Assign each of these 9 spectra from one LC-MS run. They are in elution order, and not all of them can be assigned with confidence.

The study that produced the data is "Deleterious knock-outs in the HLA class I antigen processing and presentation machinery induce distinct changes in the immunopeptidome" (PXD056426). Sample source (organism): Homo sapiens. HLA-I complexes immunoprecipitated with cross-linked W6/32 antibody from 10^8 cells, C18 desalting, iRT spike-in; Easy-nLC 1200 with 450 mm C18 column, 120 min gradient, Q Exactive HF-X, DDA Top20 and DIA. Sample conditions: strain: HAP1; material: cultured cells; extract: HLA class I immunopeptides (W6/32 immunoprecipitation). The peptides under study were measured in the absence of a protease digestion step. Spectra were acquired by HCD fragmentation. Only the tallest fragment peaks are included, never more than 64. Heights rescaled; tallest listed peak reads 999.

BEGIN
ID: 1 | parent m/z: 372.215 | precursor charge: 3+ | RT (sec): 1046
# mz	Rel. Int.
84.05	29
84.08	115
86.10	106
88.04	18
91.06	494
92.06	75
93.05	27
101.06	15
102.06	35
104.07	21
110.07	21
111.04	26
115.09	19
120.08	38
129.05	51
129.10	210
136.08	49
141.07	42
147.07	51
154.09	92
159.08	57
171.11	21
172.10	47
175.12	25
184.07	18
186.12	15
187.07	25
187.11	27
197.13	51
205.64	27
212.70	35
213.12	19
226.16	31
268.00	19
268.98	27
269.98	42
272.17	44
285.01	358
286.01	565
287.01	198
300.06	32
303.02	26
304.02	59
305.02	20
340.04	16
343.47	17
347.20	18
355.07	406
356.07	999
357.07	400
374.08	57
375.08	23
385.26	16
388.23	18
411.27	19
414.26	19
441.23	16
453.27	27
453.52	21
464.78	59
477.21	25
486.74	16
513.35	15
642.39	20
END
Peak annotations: 175.12 (y1) | 272.17 (y2) | 385.26 (y3) | 513.35 (y4) | 642.39 (y5) | 414.26 (y7 2+) | 464.78 (y8 2+) | 187.07 (b2) | 159.08 (a2) | 84.05 (immonium E-H2O) | 84.08 (immonium K-NH3) | 86.10 (immonium L/I) | 102.06 (immonium E)
Proposed peptide: GETGKEKLPR (0.90)
PTMs: none | Formula: C47H83N15O16 | Order taken from the database: G1-E2, G4-K5

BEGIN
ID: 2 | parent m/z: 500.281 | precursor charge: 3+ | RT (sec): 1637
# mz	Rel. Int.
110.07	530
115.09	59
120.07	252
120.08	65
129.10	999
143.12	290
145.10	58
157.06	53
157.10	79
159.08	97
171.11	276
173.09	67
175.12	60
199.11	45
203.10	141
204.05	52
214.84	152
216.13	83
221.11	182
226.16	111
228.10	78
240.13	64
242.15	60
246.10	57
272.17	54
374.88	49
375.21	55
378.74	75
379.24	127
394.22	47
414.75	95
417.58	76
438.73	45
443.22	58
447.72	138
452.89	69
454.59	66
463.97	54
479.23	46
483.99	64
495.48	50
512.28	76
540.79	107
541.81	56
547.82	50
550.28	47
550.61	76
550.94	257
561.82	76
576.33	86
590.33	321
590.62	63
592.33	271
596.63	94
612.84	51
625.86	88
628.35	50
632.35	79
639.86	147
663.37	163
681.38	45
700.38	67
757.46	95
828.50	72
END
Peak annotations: nothing assigned
Proposed peptide: unassigned

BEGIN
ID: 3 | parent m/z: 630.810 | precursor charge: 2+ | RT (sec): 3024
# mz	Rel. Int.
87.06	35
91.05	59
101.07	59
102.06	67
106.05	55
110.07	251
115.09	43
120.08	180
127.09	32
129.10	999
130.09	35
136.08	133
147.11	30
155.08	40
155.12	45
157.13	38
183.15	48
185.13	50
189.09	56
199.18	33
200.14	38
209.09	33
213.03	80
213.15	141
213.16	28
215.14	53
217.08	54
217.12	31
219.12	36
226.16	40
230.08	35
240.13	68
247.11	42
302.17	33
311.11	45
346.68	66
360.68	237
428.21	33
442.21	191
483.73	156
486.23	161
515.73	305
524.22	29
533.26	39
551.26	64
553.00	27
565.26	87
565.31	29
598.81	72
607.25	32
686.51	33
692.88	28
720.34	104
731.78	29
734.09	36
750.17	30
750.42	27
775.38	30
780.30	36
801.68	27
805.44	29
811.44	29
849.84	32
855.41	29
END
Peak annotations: nothing assigned
Proposed peptide: unassigned

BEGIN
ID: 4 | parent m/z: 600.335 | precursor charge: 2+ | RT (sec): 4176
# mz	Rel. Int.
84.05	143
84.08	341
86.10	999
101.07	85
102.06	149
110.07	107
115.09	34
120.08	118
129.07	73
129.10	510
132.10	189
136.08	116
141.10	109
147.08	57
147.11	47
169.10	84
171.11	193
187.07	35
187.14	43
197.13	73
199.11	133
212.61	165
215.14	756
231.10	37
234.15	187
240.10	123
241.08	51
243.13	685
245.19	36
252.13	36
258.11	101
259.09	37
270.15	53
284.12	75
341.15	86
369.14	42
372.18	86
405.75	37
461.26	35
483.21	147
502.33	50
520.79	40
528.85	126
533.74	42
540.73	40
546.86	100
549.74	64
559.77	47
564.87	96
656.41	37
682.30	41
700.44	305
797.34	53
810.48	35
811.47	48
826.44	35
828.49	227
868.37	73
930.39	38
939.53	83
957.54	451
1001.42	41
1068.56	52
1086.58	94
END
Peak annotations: 132.10 (y1) | 245.19 (y2) | 502.33 (y4) | 700.44 (y6) | 828.49 (y7) | 957.54 (y8) | 1086.58 (y9) | 243.13 (b2) | 372.18 (b3) | 1068.56 (b9) | 810.48 (y7-H2O) | 811.47 (y7-NH3) | 405.75 (y7-H2O 2+) | 939.53 (y8-H2O) | 483.21 (b4-NH3) | 215.14 (a2) | 171.11 (internal TP-CO) | 199.11 (internal TP) | 231.10 (internal EE-CO) | 240.10 (internal EQ-H2O) | 241.08 (internal EE-H2O) | 258.11 (internal EQ) | 259.09 (internal EE) | 84.05 (immonium E-H2O) | 86.10 (immonium L/I) | 101.07 (immonium Q) | 102.06 (immonium E)
Proposed peptide: LEEQTPRTLL (0.98)
PTMs: none | Formula: C52H90N14O18 | Order taken from the database: T5-P6, R7-T8

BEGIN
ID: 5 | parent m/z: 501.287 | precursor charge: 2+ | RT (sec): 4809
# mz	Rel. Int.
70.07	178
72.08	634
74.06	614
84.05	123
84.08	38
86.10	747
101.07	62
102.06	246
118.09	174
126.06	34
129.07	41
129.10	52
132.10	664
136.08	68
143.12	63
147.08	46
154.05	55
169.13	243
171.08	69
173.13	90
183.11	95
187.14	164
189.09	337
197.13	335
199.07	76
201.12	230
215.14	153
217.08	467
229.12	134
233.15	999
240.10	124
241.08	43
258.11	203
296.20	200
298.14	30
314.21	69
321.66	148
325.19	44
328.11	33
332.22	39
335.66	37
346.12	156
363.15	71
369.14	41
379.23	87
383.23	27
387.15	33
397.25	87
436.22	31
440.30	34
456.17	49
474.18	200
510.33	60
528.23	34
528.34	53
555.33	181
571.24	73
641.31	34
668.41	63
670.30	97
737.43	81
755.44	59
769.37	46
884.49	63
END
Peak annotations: 118.09 (y1) | 440.30 (b4) | 555.33 (b5) | 668.41 (b6) | 755.44 (b7) | 884.49 (b8) | 229.12 (y2-H2O) | 737.43 (b7-H2O) | 72.08 (immonium V) | 84.05 (immonium E-H2O) | 86.10 (immonium L/I) | 102.06 (immonium E)
Proposed peptide: RLAVDLSEV (0.85)
PTMs: none | Formula: C43H76N12O15 | Order taken from the database: R1-V4
Probable second peptide in the scan: SEEQPVVTL [z=2] - 132.10 (y1) | 217.08 (b2) | 233.15 (y2) | 332.22 (y3) | 346.12 (b3) | 474.18 (b4) | 528.34 (y5) | 571.24 (b5) | 670.30 (b6) | 769.37 (b7)

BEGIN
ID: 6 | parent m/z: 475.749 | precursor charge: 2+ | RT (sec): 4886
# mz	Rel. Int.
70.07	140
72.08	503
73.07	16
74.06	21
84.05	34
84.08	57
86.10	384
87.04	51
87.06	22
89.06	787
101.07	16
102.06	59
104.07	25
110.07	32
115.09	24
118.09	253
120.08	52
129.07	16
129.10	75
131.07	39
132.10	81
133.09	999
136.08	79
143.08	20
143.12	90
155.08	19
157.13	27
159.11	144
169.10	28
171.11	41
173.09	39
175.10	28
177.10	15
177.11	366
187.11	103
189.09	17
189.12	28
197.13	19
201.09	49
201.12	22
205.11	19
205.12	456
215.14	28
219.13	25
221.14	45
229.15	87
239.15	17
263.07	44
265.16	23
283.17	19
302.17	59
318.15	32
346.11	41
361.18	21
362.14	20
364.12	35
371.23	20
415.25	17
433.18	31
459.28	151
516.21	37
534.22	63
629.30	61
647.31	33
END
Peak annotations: 118.09 (y1) | 205.12 (y2) | 171.11 (b2) | 318.15 (b3) | 433.18 (b4) | 534.22 (b5) | 647.31 (b6) | 187.11 (y2-H2O) | 516.21 (b5-H2O) | 629.30 (b6-H2O) | 143.12 (a2) | 346.11 (internal M(ox)DT-H2O) | 362.14 (internal VM(ox)D) | 364.12 (internal M(ox)DT) | 72.08 (immonium V) | 74.06 (immonium T) | 86.10 (immonium L/I)
Proposed peptide: AVM(ox)DTLVSV (0.98)
PTMs: oxidation on M3 | Formula: C40H71N9O15S | Order taken from the database: A1-V2

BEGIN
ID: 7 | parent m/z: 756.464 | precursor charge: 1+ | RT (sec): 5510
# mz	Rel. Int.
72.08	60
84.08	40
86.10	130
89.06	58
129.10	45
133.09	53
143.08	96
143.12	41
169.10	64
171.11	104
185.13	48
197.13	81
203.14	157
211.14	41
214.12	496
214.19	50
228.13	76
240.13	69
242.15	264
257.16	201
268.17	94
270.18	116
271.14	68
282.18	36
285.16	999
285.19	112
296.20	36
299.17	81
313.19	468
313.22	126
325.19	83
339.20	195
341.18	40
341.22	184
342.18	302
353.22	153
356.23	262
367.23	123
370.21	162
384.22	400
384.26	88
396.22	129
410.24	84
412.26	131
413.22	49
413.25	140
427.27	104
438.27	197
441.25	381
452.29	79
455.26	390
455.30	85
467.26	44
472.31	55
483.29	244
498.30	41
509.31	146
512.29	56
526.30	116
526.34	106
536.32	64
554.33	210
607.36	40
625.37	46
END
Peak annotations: 203.14 (y2) | 472.31 (y5) | 143.08 (b2) | 214.12 (b3) | 285.16 (b4) | 384.22 (b5) | 441.25 (b6) | 554.33 (b7) | 625.37 (b8) | 185.13 (y2-H2O) | 536.32 (b7-H2O) | 607.36 (b8-H2O) | 257.16 (a4) | 356.23 (a5) | 413.25 (a6) | 526.34 (a7) | 228.13 (internal AVG) | 242.15 (internal AAV) | 270.18 (internal VGL) | 299.17 (internal AAVG) | 313.19 (internal AAAV) | 341.22 (internal AVGL) | 72.08 (immonium V) | 86.10 (immonium L/I)
Proposed peptide: AAAAVGLAL (0.85)
PTMs: none | Formula: C34H61N9O10 | Order taken from the database: none

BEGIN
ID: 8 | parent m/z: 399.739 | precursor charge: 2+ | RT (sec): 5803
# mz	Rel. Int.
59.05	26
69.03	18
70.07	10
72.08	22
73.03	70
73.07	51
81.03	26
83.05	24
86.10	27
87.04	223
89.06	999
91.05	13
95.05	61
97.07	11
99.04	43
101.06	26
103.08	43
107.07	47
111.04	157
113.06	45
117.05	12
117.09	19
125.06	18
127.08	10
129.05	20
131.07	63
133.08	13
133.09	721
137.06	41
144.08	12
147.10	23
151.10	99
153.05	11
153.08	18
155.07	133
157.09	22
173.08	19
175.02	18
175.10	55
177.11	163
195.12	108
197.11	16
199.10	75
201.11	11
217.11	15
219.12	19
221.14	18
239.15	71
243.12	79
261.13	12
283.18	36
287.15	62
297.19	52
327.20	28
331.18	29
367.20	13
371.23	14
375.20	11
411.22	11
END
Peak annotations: nothing assigned
Proposed peptide: unidentified

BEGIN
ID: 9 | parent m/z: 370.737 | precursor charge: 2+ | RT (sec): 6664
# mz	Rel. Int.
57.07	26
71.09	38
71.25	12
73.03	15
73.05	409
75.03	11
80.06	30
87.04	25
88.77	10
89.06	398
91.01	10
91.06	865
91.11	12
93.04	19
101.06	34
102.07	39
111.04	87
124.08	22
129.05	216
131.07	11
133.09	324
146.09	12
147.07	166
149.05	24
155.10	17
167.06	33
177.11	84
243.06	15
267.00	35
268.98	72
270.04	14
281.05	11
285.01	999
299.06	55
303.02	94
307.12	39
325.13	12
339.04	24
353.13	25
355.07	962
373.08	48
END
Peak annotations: nothing assigned
Proposed peptide: not identified